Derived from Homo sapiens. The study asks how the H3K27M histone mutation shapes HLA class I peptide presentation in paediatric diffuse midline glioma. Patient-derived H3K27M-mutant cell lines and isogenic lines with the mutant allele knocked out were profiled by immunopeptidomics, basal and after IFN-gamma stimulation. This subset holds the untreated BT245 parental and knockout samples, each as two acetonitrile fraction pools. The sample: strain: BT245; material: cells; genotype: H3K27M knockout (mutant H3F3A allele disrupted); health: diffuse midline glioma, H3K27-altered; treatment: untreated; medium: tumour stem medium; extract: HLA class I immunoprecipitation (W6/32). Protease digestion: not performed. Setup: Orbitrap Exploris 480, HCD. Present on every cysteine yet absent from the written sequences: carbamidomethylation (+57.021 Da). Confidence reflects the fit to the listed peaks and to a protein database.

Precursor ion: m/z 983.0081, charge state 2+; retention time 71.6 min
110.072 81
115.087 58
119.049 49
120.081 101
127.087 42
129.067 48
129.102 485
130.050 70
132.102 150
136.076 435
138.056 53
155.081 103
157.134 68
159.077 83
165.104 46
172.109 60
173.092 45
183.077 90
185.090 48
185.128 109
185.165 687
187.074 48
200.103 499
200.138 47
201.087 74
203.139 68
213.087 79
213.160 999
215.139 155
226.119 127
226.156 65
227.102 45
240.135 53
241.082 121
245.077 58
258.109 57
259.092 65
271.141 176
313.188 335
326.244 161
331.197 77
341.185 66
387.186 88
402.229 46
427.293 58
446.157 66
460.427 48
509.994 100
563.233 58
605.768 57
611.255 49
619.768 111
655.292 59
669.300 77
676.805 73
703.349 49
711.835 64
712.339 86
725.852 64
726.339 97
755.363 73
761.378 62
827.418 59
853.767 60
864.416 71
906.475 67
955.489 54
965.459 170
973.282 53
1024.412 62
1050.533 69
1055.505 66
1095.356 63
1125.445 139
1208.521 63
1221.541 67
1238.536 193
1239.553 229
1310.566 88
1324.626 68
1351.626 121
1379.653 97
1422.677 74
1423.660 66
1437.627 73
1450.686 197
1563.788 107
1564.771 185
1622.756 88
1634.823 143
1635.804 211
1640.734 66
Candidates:
- IVITGDGDIDHDQALAQAI, high, 99%
Mass error: +8.4 ppm; Share of listed intensity explained: 35%; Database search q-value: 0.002; Organism: Homo sapiens; Residues the ladder does not order: I1-V2, G5-Q13
Annotated peaks: 213.16 b2, 185.17 a2, 313.19 y3-H2O, 1450.69 b14, 271.14 int. AQA, 326.24 b3, 132.10 y1, 1634.82 b16, 185.13 y2-H2O, 1563.79 b15, 1379.65 b13, 1622.76 y16-NH3, 387.19 int. ITGD, 110.07 imm H, 331.20 y3, 203.14 y2, 725.85 b14++, 427.29 b4, 402.23 y4